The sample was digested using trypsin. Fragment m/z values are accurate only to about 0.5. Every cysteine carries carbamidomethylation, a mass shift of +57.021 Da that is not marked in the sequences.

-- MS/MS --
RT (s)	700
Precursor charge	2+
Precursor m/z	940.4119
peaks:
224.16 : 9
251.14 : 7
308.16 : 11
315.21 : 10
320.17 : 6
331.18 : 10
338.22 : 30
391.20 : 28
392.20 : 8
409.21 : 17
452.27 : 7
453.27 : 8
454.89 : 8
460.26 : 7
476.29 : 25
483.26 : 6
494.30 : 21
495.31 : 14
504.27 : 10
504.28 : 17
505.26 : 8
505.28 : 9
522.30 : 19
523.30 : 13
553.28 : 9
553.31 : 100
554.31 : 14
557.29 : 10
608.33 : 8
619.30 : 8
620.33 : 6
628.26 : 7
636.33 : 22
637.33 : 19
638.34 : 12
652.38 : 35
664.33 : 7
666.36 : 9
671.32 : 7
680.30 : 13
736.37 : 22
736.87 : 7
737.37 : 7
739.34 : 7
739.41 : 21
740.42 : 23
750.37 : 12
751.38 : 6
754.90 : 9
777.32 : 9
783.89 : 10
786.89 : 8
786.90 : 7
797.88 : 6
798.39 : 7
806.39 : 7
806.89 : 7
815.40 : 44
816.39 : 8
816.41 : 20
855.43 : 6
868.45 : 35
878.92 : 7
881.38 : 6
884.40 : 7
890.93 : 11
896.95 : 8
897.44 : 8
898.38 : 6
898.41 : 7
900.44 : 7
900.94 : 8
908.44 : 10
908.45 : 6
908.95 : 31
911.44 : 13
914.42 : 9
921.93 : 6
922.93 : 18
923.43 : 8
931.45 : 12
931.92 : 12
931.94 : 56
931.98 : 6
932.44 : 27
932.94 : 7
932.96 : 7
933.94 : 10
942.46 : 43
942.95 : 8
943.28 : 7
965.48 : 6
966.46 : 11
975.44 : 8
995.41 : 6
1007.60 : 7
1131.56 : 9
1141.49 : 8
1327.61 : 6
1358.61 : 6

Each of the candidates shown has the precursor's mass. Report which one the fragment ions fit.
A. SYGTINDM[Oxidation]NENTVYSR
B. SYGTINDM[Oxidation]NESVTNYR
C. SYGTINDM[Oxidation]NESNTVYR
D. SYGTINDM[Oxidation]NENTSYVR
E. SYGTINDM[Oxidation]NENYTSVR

Choice B (SYGTINDM[Oxidation]NESVTNYR). b and y ions matched: 15 for A, 20 for B, 17 for C, 15 for D and 15 for E.

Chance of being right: 99%
Marked peaks:
- b2, 251.14
- b3, 308.16
- y2-H2O, 320.17
- y2, 338.22
- b4-H2O, 391.20
- b4, 409.21
- y3, 452.27
- a5, 494.30
- b5-H2O, 504.28
- b5, 522.30
- y4, 553.31
- y4 isotope, 554.31
- a6, 608.33
- b6-NH3, 619.30
- b6, 636.33
- y5, 652.38
- y12++, 736.37
- y6, 739.41
- b7, 751.38
- y13++, 786.89
- y14++, 815.40
- y7, 868.45
- b8-NH3, 881.38
- y15++, 896.95
- b8, 898.41
- precursor-H2O++, 931.45
- y8-NH3, 965.48
- b9-NH3, 995.41
- b10, 1141.49
- b12, 1327.61
- y11, 1358.61